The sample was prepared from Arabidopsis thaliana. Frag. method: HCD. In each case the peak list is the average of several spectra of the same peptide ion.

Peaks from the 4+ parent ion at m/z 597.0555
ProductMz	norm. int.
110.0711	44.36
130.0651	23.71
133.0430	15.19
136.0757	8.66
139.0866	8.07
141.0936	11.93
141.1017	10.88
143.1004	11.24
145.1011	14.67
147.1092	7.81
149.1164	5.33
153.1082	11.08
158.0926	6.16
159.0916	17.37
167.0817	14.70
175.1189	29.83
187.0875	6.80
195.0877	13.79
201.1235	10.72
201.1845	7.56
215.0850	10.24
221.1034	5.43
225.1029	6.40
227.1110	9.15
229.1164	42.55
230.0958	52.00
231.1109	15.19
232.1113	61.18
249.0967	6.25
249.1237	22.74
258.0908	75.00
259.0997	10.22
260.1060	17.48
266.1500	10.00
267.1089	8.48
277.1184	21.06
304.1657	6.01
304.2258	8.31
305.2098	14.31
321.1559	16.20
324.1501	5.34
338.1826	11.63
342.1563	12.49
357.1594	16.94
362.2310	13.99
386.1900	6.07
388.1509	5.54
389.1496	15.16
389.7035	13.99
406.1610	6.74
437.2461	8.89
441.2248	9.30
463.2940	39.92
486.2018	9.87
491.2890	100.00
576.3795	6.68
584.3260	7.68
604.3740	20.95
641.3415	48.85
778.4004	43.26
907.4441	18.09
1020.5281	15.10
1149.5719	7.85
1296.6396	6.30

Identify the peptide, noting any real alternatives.
[iTRAQ8plex]-WIPC[Carbamidomethyl]VEFELEHGFVYR, confident

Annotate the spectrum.
immonium H at 110.0711 | immonium C(cam) at 133.0430 | immonium Y at 136.0757 | y1-NH3 at 158.0926 | immonium W at 159.0916 | y1 at 175.1189 | internal-HG at 195.0877 | internal-VE-CO at 201.1235 | internal-VE at 229.1164 | internal-PC[Carbamidomethyl]-CO at 230.0958 | internal-C[Carbamidomethyl]V-CO at 232.1113 | internal-EH-H2O at 249.0967 | internal-EF-CO at 249.1237 | internal-PC[Carbamidomethyl] at 258.0908 | internal-C[Carbamidomethyl]V at 260.1060 | internal-EH at 267.1089 | internal-EF at 277.1184 | internal-GFV at 304.1657 | whole tag at 305.2098 | y2-NH3 at 321.1559 | y2 at 338.1826 | internal-HGF at 342.1563 | internal-PC[Carbamidomethyl]V at 357.1594 | internal-EFE-H2O at 388.1509 | internal-C[Carbamidomethyl]VE at 389.1496 | y6²⁺ at 389.7035 | internal-EFE at 406.1610 | internal-HGFV at 441.2248 | a1 at 463.2940 | internal-PC[Carbamidomethyl]VE at 486.2018 | b1 at 491.2890 | a2 at 576.3795 | b2 at 604.3740 | y5 at 641.3415 | y6 at 778.4004 | y7 at 907.4441 | y8 at 1020.5281 | y9 at 1149.5719 | y10 at 1296.6396

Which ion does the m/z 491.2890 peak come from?
That's b1 at m/z 491.2890, in other words the first residue (W), charge 1+.

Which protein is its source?
Ribulose bisphosphate carboxylase small subunit 2B, chloroplastic (RBCS-2B, P10797), residues 93 to 108; it is shared, with other genes numbering 3.

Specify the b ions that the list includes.
b1 and b2.